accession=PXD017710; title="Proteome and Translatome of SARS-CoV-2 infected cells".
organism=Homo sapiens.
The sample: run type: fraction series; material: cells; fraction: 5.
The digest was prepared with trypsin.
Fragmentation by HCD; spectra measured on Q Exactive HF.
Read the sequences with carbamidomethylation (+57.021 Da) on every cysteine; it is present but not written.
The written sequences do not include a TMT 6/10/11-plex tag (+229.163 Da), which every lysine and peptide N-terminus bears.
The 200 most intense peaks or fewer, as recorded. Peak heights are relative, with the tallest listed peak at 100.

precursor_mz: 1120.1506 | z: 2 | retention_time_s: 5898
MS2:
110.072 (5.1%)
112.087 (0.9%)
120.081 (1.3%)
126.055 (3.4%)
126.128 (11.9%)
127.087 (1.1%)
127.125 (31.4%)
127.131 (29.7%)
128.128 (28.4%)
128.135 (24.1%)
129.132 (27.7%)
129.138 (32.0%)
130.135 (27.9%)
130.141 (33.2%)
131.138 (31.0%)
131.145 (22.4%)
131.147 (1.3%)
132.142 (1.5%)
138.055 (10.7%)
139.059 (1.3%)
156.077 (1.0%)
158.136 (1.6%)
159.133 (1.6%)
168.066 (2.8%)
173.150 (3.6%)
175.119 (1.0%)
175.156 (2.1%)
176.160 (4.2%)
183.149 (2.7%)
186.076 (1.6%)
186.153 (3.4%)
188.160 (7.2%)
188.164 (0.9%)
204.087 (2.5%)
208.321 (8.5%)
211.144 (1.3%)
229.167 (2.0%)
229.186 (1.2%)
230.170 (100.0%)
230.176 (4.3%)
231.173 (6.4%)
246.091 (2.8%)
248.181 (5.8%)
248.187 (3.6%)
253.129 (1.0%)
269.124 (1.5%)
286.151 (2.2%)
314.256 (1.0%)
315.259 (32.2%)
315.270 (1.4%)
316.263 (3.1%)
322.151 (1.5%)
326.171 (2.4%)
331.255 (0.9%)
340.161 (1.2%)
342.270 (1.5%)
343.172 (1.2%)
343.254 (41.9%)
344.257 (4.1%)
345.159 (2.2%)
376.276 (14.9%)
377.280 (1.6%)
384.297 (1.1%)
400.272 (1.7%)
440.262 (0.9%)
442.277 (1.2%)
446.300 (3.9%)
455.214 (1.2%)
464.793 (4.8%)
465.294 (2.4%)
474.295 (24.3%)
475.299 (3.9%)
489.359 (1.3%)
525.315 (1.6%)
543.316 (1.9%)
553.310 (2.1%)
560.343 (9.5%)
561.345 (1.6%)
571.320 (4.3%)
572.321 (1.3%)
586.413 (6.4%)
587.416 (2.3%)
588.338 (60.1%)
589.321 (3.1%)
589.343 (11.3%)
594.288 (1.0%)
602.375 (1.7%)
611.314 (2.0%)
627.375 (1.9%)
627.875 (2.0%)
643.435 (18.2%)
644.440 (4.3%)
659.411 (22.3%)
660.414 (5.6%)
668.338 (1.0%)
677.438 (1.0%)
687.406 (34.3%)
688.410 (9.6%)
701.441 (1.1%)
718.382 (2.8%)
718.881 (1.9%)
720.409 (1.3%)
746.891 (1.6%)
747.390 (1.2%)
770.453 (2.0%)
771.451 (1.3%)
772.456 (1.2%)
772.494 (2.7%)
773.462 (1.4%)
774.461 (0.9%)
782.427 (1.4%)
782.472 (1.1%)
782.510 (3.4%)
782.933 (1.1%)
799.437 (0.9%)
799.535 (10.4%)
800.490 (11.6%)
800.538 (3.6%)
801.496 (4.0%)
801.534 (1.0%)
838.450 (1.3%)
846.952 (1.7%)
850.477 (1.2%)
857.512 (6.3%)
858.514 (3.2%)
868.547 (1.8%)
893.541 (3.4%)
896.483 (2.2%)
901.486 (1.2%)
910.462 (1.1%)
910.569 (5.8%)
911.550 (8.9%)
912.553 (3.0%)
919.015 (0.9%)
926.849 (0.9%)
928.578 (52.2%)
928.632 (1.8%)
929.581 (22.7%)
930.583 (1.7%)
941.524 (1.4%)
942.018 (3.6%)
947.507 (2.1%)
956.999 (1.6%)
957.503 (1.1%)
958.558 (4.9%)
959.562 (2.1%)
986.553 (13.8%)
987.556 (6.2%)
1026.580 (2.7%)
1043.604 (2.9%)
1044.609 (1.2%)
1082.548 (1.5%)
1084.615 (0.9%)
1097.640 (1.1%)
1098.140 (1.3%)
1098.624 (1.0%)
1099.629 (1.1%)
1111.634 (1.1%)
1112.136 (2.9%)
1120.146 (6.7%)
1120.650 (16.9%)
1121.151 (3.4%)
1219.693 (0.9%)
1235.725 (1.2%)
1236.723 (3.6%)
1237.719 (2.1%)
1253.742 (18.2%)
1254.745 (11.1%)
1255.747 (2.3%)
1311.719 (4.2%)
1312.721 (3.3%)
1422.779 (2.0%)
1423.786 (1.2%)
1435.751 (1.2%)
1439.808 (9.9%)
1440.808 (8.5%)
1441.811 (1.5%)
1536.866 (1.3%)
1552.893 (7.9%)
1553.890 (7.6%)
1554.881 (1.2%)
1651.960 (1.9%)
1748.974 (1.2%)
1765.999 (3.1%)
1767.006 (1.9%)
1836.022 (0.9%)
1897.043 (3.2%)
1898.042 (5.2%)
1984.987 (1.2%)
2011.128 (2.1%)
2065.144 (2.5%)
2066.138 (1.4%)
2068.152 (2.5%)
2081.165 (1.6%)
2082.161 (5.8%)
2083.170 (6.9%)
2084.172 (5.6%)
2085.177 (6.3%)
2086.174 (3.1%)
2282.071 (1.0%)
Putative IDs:
#1 IMNVIGEPIDERGPIK | 0.99
PTMs: only the fixed ones; Calculated monoisotopic mass: 2238.2812 Da; Bond coverage: 14 of 15; Organism: Homo sapiens; Precursor neutral mass: 2238.287 Da; Order not fixed by the main ion series: P8-I9
Annotation:
112.087 → R-NH3 immonium
126.128 → reporter
127.125 → reporter
127.131 → reporter
128.128 → reporter
128.135 → reporter
129.132 → reporter
129.138 → reporter
130.135 → reporter
130.141 → reporter
131.138 → reporter
131.145 → reporter
131.147 → reporter
132.142 → reporter M+1
183.149 → internal PI-CO
211.144 → internal PI
230.170 → cleaved tag
231.173 → cleaved tag M+1
246.091 → internal MN
286.151 → internal ER
315.259 → a1
316.263 → a1 M+1
326.171 → internal PID
343.172 → internal ERG
343.254 → b1
344.257 → b1 M+1
345.159 → internal MNV
376.276 → y1
377.280 → y1 M+1
446.300 → a2
455.214 → internal EPID
474.295 → b2
475.299 → b2 M+1
489.359 → y2
560.343 → a3
561.345 → a3 M+1
586.413 → y3
587.416 → y3 M+1
588.338 → b3
589.343 → b3 M+1
611.314 → internal PIDER
627.375 → y9(2+)
627.875 → y9(2+) M+1
643.435 → y4
644.440 → y4 M+1
659.411 → a4
660.414 → a4 M+1
668.338 → internal PIDERG
687.406 → b4
688.410 → b4 M+1
720.409 → y11(2+)
772.494 → a5
782.510 → y5-NH3
799.535 → y5
800.490 → b5
800.538 → y5 M+1
801.496 → b5 M+1
857.512 → b6
858.514 → b6 M+1
910.569 → y6-H2O
911.550 → y6-NH3
912.553 → y6-NH3 M+1
928.578 → y6
929.581 → y6 M+1
930.583 → y6 M+2
958.558 → a7
959.562 → a7 M+1
986.553 → b7
987.556 → b7 M+1
1026.580 → y7-NH3
1043.604 → y7
1044.609 → y7 M+1
1111.634 → precursor-NH3(2+)
1112.136 → precursor-NH3(2+) M+1
1120.146 → precursor(2+)
1120.650 → precursor(2+) M+1
1121.151 → precursor(2+) M+2
1235.725 → y9-H2O
1236.723 → y9-NH3
1237.719 → y9-NH3 M+1
1253.742 → y9
1254.745 → y9 M+1
1255.747 → y9 M+2
1311.719 → b10
1312.721 → b10 M+1
1422.779 → y11-NH3
1423.786 → y11-NH3 M+1
1439.808 → y11
1440.808 → y11 M+1
1441.811 → y11 M+2
1552.893 → y12
1553.890 → y12 M+1
1554.881 → y12 M+2
1651.960 → y13
1748.974 → y14-NH3
1765.999 → y14
1767.006 → y14 M+1
1897.043 → y15
1898.042 → y15 M+1